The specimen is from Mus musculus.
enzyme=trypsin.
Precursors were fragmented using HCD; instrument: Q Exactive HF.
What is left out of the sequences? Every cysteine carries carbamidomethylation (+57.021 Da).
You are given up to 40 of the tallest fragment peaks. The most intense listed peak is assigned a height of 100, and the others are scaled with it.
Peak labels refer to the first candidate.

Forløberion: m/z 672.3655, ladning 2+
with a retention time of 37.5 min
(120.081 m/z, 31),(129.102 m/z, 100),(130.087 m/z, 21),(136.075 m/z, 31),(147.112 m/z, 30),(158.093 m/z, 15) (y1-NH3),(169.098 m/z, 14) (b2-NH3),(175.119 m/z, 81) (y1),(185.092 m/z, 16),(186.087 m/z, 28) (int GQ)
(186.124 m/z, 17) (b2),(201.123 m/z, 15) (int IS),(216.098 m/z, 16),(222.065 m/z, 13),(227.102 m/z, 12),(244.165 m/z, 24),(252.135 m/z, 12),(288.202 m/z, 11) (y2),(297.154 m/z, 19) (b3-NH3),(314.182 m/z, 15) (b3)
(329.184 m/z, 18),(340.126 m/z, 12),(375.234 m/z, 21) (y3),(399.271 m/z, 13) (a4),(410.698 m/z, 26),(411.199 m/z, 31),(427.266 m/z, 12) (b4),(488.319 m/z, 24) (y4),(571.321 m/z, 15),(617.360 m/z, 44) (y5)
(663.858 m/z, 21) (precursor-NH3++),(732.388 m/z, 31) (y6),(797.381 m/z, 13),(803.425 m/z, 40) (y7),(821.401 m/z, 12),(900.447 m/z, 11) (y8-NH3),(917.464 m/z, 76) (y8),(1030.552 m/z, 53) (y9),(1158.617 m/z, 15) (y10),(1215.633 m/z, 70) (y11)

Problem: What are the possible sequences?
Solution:
1) KGQLNADEISLR 99%

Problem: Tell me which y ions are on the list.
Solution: y1, y2, y3, y4, y5, y6, y7, y8, y9, y10 and y11.

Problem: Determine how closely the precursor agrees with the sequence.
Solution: Computed m/z 672.3675, giving -3.0 ppm error.

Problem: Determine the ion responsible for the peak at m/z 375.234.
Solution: At m/z 375.234: y3, corresponding to the last 3 residues (SLR), charge 1+.

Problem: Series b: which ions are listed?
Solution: b2, b3 and b4.